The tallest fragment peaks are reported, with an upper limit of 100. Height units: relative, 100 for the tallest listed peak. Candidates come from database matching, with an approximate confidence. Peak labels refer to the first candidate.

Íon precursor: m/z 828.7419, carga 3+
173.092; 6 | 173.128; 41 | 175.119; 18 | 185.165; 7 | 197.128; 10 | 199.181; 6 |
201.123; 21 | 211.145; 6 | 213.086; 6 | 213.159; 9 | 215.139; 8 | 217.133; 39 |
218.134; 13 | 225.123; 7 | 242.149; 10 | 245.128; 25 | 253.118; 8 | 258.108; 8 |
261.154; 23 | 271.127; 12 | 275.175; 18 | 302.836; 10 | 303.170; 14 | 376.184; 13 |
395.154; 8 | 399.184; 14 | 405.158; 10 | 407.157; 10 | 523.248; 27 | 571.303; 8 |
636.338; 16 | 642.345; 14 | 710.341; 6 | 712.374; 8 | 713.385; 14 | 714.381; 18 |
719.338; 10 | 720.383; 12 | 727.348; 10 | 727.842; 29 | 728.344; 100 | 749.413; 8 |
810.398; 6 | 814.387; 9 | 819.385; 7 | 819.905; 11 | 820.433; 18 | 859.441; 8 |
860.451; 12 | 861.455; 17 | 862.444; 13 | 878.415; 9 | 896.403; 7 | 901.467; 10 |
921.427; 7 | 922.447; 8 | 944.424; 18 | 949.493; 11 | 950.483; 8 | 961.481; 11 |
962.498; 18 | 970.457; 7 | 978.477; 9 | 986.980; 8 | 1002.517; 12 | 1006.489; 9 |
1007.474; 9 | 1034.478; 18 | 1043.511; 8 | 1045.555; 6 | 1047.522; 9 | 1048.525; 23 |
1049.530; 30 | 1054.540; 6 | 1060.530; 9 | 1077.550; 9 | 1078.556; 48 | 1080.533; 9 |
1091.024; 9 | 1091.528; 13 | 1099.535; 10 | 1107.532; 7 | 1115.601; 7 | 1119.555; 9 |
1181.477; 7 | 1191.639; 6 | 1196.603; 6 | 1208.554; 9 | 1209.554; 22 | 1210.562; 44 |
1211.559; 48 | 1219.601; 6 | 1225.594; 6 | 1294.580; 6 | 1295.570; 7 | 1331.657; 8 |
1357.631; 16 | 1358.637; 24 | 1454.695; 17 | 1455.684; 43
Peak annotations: 261.154 [y2]; 376.184 [y3]; 523.248 [y4]; 636.338 [y5]; 749.413 [y6]; 949.493 [y8]; 1077.550 [y9]; 922.447 [y15^2]; 986.980 [y16^2]; 1043.511 [y17^2]; 1107.532 [y18^2]; 271.127 [b2]; 399.184 [b3]; 1181.477 [b9]; 1294.580 [b10]; 1060.530 [y9-17]; 253.118 [b2-18]
Putative peptide: (ac)-IDQLEC(cam)DHQLIQEALIFDNK
Conf.: 40%
Observed mass: 2483.204 Da

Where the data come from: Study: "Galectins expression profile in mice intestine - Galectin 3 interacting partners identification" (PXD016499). The biological source of the sample is Mus musculus. Recorded for this sample: strain: C57BL/6; material: jejunum enterocytes. Digestion: trypsin. Precursors were fragmented using HCD.